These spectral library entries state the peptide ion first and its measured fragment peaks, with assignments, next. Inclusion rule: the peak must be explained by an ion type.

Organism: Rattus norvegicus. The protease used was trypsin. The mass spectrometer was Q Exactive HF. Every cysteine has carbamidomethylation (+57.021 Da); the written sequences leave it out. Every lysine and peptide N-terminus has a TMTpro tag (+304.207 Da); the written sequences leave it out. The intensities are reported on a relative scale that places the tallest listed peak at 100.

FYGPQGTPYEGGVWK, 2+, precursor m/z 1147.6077
305.214; 27 tag ion
424.288; 21 a1
451.320; 50 y1
452.283; 56 b1
587.352; 12 a2
615.346; 43 b2
637.399; 57 y2
672.368; 42 b3
793.489; 14 y4
850.511; 40 y5
897.479; 27 b5
954.500; 24 b6
979.554; 18 y6
1027.556; 17 a7
1037.536; 10 b7-H2O
1055.548; 65 b7
1239.671; 100 y8
1397.739; 18 y10
1444.708; 14 b10
1622.851; 15 y12
1657.820; 12 b13
1679.871; 15 y13
2294.214; 100 precursor
How sure: 0.99

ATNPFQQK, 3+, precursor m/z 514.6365
120.081; 10 Imm-F
305.214; 12 tag ion
376.252; 11 b1
451.320; 40 y1
459.289; 5 b2-H2O
477.299; 10 b2
561.369; 4 y2-H2O
562.348; 17 y2-NH3
573.331; 8 b3-H2O
579.378; 16 y2
591.342; 100 b3
689.427; 8 y3-H2O
690.410; 14 y3-NH3
707.437; 14 y3
835.464; 6 b5
How sure: 0.99

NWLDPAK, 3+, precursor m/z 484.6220
141.102; 16 int PA-CO
159.092; 22 Imm-W
169.097; 6 int PA
185.092; 6 int DP-CO
213.087; 4 int DP
229.118; 5 int LD
305.215; 11 tag ion
391.263; 7 a1
419.257; 76 b1
451.320; 65 y1
522.357; 77 y2
577.342; 51 a2
587.326; 5 b2-H2O
588.308; 7 b2-NH3
605.336; 88 b2
619.410; 100 y3
718.420; 4 b3
734.436; 7 y4
833.447; 11 b4
How sure: 0.99